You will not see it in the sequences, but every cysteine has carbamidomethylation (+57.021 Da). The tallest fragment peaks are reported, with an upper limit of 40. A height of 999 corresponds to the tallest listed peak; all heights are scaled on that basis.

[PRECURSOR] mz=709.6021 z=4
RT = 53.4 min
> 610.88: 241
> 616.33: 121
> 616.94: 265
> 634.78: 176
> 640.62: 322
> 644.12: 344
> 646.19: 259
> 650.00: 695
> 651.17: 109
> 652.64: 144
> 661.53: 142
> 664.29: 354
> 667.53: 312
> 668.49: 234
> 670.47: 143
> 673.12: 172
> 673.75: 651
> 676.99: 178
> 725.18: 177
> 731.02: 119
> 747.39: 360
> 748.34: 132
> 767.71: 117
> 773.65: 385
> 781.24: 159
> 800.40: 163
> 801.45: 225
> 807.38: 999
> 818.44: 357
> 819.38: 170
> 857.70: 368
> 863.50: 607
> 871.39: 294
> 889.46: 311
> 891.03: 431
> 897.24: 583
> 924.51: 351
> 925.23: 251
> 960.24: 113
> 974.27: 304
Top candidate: DIRLGDGEKKSSETDSEVAATKTPATE
How sure: 90%
Precursor mass error: +0.4 ppm | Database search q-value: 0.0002 | From protein: Probable RNA-binding protein sce3 (sce3, O14369) | Location: 337-363
Marked peaks: 646.19 [y6], 670.47 [b6], 747.39 [y7], 748.34 [y7 isotope], 773.65 [b22^3+], 800.40 [y8-H2O], 807.38 [b23^3+ or b15-H2O^2+], 818.44 [y8], 819.38 [y8 isotope], 889.46 [y9], 924.51 [b17^2+], 974.27 [b18^2+]

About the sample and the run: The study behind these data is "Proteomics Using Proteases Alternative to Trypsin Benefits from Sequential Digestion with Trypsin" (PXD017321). The sample originates from Schizosaccharomyces pombe OY26. Mass spectrometer LTQ Orbitrap Elite, fragmentation CID. The fragment scans are low resolution (about ±0.5 m/z).